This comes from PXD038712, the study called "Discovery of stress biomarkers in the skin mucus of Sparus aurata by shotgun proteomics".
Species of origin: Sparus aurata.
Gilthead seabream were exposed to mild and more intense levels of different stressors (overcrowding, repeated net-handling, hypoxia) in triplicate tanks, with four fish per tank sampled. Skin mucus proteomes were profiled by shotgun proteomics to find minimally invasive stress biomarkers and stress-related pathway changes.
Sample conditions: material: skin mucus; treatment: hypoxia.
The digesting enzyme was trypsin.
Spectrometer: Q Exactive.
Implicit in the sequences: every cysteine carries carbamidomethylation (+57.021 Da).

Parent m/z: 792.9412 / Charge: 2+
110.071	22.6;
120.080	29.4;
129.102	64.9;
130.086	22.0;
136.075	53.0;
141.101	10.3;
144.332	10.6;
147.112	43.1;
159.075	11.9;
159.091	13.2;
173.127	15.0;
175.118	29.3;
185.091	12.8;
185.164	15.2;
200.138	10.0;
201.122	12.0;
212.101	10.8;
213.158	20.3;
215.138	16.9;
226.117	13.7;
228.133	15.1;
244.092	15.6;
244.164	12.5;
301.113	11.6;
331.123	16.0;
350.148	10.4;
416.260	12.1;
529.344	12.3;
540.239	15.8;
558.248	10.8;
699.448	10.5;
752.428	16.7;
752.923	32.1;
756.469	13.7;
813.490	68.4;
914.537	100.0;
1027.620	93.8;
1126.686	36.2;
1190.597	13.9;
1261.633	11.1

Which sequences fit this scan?
GTGDQVLTGGAVIQLR
Confidence: 99%

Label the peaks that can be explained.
{"159.075": "b2", "175.118": "y1", "185.164": "int VL-CO", "200.138": "int QV-CO", "213.158": "int VL", "215.138": "int LT", "228.133": "int QV", "244.092": "int DQ", "301.113": "int GDQ", "331.123": "b4", "416.260": "y3", "529.344": "y4", "540.239": "b6-H2O", "558.248": "b6", "699.448": "y6", "756.469": "y7", "813.490": "y8", "914.537": "y9", "1027.620": "y10", "1126.686": "y11"}

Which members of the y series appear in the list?
y1, y3, y4, y6, y7, y8, y9, y10 and y11.